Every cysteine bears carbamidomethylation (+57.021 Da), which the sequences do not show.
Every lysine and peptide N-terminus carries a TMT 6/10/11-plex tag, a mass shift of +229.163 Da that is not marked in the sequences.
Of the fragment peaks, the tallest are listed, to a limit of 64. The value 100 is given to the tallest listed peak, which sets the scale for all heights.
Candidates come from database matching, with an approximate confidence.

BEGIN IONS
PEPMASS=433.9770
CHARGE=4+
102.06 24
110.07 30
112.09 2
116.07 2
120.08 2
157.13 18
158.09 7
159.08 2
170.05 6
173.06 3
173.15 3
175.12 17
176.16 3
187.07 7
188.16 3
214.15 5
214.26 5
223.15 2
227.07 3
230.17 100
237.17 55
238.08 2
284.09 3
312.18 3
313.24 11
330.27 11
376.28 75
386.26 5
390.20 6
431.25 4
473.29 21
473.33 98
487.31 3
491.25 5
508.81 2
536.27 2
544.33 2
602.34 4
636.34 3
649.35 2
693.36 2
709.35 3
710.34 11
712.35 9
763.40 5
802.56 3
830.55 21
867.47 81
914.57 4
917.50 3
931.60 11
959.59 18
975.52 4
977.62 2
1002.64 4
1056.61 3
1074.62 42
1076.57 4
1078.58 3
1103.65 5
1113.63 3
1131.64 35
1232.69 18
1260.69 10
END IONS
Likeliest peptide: CTAGTLHNLSHHR [fairly confident]
Mods: only the fixed ones
Cleavages seen: 7 of 12
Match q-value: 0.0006
From protein: Catenin beta-1 (CTNNB1, P35222)
Protein positions: 213-225
What each peak is: 230.17 -> cleaved tag | 110.07 -> H immonium | 175.12 -> y1 | 158.09 -> y1-NH3 | 390.20 -> b1 | 763.40 -> y6 | 491.25 -> b2 | 312.18 -> y2 | 649.35 -> y5 | 112.09 -> R-NH3 immonium | 536.27 -> y4

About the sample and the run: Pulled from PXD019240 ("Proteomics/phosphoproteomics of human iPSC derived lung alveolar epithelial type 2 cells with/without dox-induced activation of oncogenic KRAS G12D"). Species sampled: Homo sapiens. Sample conditions: strain: iPSC line with NKX2-1 GFP and SFTPC tdTomato reporters; material: iPSC-derived alveolar epithelial type 2 cells; genotype: doxycycline-inducible KRAS G12D in AAVS1; extract: whole proteome; tmt mix: doxycycline vs vehicle. Digest: trypsin. Acquired on Q Exactive HF-X. Fragment peaks have been charge-reduced to 1+ wherever their charge could be determined.